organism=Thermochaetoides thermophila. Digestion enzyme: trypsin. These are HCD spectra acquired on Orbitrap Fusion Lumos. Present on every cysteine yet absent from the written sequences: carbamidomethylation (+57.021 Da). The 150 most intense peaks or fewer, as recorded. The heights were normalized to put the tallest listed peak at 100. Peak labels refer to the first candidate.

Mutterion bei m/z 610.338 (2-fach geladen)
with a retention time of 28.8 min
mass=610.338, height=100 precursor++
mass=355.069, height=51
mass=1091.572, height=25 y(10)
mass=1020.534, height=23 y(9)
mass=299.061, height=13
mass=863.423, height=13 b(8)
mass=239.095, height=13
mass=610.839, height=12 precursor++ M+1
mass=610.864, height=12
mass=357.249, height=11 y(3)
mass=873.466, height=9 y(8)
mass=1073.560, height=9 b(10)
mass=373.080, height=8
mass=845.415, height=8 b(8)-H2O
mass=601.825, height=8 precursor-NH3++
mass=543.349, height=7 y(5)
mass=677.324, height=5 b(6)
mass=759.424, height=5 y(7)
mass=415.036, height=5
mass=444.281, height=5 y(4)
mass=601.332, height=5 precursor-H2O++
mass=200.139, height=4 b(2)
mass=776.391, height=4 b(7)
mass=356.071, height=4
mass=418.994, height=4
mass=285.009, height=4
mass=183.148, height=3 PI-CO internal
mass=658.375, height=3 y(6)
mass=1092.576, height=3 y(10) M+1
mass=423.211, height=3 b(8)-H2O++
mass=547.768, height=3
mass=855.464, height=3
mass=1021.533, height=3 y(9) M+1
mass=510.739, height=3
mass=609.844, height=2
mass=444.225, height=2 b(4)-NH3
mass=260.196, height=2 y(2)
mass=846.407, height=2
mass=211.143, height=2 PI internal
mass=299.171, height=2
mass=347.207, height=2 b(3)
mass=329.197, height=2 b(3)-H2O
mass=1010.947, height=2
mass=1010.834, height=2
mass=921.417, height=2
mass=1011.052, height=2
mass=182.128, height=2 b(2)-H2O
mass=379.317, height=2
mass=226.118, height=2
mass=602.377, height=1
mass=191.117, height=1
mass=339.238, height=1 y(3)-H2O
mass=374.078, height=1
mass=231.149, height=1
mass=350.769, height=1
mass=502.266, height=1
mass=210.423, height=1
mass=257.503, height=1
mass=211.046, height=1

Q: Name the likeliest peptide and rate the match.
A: KAFNTDVSPIK (high, 99%)

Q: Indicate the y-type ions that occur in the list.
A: y2, y3, y4, y5, y6, y7, y8, y9 and y10.

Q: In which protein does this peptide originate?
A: ATP-dependent RNA helicase SUV3, mitochondrial (CTHT_0032870, G0S5G4, Chaetomium thermophilum), residues 526 to 536.